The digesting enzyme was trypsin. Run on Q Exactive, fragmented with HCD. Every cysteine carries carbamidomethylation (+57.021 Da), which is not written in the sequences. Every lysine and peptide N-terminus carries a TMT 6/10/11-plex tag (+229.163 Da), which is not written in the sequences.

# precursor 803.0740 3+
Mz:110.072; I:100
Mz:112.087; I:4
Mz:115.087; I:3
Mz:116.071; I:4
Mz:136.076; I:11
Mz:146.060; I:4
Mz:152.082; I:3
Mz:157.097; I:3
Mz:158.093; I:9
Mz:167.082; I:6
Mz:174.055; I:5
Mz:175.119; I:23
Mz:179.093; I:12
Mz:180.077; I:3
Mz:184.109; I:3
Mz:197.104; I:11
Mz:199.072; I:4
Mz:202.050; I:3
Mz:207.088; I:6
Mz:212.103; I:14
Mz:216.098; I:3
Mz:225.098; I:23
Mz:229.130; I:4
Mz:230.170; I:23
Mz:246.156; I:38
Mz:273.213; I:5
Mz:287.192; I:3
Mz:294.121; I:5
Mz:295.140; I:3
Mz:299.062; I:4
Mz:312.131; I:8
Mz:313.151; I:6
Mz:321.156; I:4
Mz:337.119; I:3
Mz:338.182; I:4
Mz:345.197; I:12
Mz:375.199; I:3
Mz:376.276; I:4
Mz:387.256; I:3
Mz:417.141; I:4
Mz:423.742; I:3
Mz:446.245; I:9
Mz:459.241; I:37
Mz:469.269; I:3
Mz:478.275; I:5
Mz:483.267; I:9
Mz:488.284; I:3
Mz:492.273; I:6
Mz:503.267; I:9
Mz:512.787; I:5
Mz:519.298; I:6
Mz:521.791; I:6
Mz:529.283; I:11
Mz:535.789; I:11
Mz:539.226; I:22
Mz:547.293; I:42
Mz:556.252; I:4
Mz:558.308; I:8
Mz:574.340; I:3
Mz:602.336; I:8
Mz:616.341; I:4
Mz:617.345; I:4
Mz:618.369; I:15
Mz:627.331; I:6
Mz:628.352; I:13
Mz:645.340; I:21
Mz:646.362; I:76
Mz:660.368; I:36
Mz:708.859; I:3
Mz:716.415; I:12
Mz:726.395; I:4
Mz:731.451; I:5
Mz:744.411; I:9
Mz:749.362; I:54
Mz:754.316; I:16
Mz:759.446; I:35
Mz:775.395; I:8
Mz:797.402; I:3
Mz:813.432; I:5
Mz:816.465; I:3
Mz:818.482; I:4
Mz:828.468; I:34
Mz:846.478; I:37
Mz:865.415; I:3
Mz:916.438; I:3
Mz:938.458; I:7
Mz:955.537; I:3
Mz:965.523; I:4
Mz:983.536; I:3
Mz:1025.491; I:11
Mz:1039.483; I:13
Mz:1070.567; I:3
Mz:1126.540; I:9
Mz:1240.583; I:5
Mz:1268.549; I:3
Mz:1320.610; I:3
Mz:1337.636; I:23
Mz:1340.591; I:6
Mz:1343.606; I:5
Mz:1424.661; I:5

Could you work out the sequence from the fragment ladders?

The precursor is at m/z 803.0740, its charge is 3+, and its neutral mass is 2406.200 Da.

y ladder as read from the C-terminus, with water plus a proton (19.018) as the base:
y1 175.119: +156.101 = R
y2 246.156: +71.037 = A
y3 375.199: +129.043 = E
y4 488.284: +113.085 = L/I
y6 660.368: +172.084 = a gap that could be A + T
y7 775.395: +115.027 = D
y8 938.458: +163.063 = Y
y9 1025.491: +87.033 = S
y10 1126.540: +101.049 = T
y11 1240.583: +114.043 = N
y12 1337.636: +97.053 = P
y13 1424.661: +87.025 = S
Whole peptide (MH+) minus the last y ion: 982.55 = unidentified residues

Start at 1.007 (a proton) and follow the b series from the N-terminus:
b1 345.197: +344.190 = D with the terminal +229.16
b2 446.245: +101.048 = T
b3 547.293: +101.048 = T
b4 646.362: +99.069 = V
b5 759.446: +113.084 = L/I
b6 846.478: +87.032 = S
b7 983.536: +137.058 = H
b8 1070.567: +87.031 = S

These singly charged ions give only part of the sequence: DTTVLSHSPNTSYD<172.084>LEAR. L stands for leucine or isoleucine, which have the same mass.

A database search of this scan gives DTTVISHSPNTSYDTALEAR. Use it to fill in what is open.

The gap of 172.084 is TA, calculated 172.085.
Total: 2406.187 Da calculated, 2406.200 Da from the precursor.

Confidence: 0.99
Peak annotations:
immonium H: 110.07
immonium R-NH3: 112.09
immonium Y: 136.08
y1-NH3: 158.09
y1: 175.12
int PN-CO: 184.11
int SH-CO: 197.10
int SH-H2O: 207.09
int PN: 212.10
int NT: 216.10
int SH: 225.10
y2-NH3: 229.13
tag ion: 230.17
y2: 246.16
int SHS-H2O: 294.12
int PNT-H2O: 295.14
int SHS: 312.13
int PNT: 313.15
int ISH: 338.18
b1: 345.20
y3: 375.20
b2: 446.25
b7-H2O^2: 483.27
y4: 488.28
b7^2: 492.27
a3: 519.30
b3-H2O: 529.28
b8^2: 535.79
b3: 547.29
a4: 618.37
b4-H2O: 628.35
b4: 646.36
y6: 660.37
a5: 731.45
b5: 759.45
y7: 775.40
parent-NH3^3: 797.40
a6: 818.48
b6-H2O: 828.47
b6: 846.48
b14-H2O^2: 865.42
b15-NH3^2: 916.44
y8: 938.46
a7: 955.54
b7-H2O: 965.52
b7: 983.54
y9: 1025.49
b8: 1070.57
y10: 1126.54
y11: 1240.58
y12-NH3: 1320.61
y12: 1337.64
y13: 1424.66